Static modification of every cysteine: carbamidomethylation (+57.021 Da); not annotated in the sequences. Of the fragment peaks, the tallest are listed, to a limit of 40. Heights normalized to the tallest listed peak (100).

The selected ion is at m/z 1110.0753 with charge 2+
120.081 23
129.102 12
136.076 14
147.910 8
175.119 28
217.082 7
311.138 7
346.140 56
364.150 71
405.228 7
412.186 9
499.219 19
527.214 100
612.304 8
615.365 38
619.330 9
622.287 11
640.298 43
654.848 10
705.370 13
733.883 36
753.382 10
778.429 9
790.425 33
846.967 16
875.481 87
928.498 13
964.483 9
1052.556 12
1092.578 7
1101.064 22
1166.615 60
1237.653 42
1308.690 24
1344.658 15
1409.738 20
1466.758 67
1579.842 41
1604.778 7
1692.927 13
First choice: DTFYIIGTAAGPHPYPLMVR
Confidence: 0.99
Elemental formula: C104H155N25O27S; Monoisotopic mass: 2218.1245 Da; Precursor error: +5.2 ppm; Backbone bonds with an ion: 15 of 19; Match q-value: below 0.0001; Species: Sulfurospirillum multivorans; Order not shown by the fragments: G11-H13, P16-L17, M18-V19
Marked peaks: Imm-F at 120.081 | Imm-Y at 136.076 | y1 at 175.119 | b2 at 217.082 | internal FY at 311.138 | b3-H2O at 346.140 | b3 at 364.150 | y3 at 405.228 | internal TFY at 412.186 | a4 at 499.219 | b4 at 527.214 | a5 at 612.304 | y5 at 615.365 | y11²⁺ at 619.330 | b5-H2O at 622.287 | b5 at 640.298 | y12²⁺ at 654.848 | y13²⁺ at 705.370 | y14²⁺ at 733.883 | b6 at 753.382 | y6 at 778.429 | y15²⁺ at 790.425 | y16²⁺ at 846.967 | y7 at 875.481 | y17²⁺ at 928.498 | b9-H2O at 964.483 | y19²⁺ at 1052.556 | precursor-H2O²⁺ at 1101.064 | y10 at 1166.615 | y11 at 1237.653 | y12 at 1308.690 | b13 at 1344.658 | y13 at 1409.738 | y14 at 1466.758 | y15 at 1579.842 | b15 at 1604.778 | y16 at 1692.927

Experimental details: Organisms in this study: Sulfurospirillum multivorans and Sulfurospirillum cavolei NBRC 109482. Sample conditions: material: cells; extract: crude extract, short SDS gel cleanup. The enzyme used for digestion was trypsin. The instrument in this experiment was Orbitrap Fusion; ions were fragmented by HCD.